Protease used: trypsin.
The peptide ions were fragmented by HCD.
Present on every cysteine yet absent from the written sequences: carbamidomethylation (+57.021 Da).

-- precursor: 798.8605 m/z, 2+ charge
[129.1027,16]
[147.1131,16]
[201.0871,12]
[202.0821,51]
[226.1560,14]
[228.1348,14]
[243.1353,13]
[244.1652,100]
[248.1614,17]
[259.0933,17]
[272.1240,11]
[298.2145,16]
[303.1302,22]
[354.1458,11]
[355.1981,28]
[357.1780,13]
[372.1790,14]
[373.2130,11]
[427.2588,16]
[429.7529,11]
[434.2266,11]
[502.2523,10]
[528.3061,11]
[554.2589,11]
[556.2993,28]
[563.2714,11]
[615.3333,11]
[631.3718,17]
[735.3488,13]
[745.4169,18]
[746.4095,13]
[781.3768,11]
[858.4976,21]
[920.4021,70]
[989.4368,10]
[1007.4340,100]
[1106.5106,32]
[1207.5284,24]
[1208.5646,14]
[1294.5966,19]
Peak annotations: y1 (147.1131), y2 (248.1614), y4 (434.2266), y5 (563.2714), y8 (920.4021), y9 (1007.4340), y10 (1106.5106), y12 (1294.5966), b2 (202.0821), b3 (303.1302), y1-H2O (129.1027), y9-H2O (989.4368), internal EA (201.0871), internal EE (259.0933)
ID: SNTSTVSPMEEADTK (high)
Modifications: none
Calculated mass: 1595.6985 Da
Share of listed intensity explained: 46%
Backbone bonds with an ion: 9 of 14
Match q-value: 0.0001
Precursor neutral mass: 1595.706 Da